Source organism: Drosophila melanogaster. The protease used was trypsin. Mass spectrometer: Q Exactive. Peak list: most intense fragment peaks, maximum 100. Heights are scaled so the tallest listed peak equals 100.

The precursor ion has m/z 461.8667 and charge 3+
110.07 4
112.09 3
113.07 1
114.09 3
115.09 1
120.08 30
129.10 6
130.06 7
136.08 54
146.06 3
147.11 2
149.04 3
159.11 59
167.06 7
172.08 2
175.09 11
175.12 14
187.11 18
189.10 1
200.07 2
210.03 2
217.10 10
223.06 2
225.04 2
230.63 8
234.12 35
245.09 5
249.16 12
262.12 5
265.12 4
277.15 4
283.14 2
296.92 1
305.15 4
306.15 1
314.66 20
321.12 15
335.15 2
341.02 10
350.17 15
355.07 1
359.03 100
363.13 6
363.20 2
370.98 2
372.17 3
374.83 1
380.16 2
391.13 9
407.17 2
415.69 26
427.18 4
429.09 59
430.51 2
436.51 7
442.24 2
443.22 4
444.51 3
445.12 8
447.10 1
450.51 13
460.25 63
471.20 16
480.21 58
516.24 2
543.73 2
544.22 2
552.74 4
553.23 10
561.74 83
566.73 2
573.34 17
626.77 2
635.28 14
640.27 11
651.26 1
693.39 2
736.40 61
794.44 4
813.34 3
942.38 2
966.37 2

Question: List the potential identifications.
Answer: NFYESDRHC(cam)R
Reliability: secure, 99%
Runners-up: none

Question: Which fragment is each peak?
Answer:
110.07 → imm H
112.09 → imm R-NH3
120.08 → imm F
136.08 → imm Y
175.12 → y1
234.12 → a2
245.09 → b2-NH3
262.12 → b2
306.15 → y4-NH3²⁺
314.66 → y4²⁺
335.15 → y2
372.17 → y5²⁺
374.83 → y8³⁺
407.17 → b3-H2O
415.69 → y6²⁺
471.20 → y7-H2O²⁺
480.21 → y7²⁺
552.74 → y8-H2O²⁺
553.23 → y8-NH3²⁺
561.74 → y8²⁺
626.77 → y9-NH3²⁺
635.28 → y9²⁺
813.34 → y6-NH3
942.38 → y7-NH3